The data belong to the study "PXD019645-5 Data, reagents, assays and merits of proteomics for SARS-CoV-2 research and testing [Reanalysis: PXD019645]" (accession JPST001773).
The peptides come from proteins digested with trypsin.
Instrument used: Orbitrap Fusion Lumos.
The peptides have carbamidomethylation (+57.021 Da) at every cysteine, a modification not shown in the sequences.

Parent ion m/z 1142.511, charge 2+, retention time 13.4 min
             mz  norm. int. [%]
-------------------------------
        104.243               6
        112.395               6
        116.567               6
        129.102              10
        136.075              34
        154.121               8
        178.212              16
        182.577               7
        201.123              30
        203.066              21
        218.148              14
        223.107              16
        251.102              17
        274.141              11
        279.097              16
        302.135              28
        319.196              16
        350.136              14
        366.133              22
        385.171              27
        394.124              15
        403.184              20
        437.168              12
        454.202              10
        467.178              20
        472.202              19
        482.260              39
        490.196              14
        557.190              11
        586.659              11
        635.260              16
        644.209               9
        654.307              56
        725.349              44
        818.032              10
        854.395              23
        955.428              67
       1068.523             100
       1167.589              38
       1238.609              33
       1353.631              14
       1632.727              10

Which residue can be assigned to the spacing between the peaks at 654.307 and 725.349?
The separation is 71.042, consistent with alanine (A) at residue mass 71.037.

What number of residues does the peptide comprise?
A total of 21 residues.

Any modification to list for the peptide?
No, there is none to report.

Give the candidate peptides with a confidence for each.
SDVTSYDYDAVLTEAGDYTAK (confident)

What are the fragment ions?
y1-H2O 129.102, imm. Y 136.075, y2-NH3 201.123, b2 203.066, y2 218.148, SY-CO internal 223.107, SY internal 251.102, a3 274.141, YD internal 279.097, b3 302.135, y3 319.196, YDA internal 350.136, b4-H2O 385.171, DYD internal 394.124, b4 403.184, GDYT internal 437.168, TSYD internal 467.178, b5-H2O 472.202, y4 482.260, YDYD internal 557.190, b6-H2O 635.260, y6 654.307, y7 725.349, y8 854.395, y9 955.428, y10 1068.523, y11 1167.589, y12 1238.609, y13 1353.631

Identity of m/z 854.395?
Ion y8 is the peak at m/z 854.395: the last 8 residues (EAGDYTAK), charge 1+.

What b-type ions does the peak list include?
b2, b3 and b4.

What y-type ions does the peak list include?
y2, y3, y4, y6, y7, y8, y9, y10, y11, y12 and y13.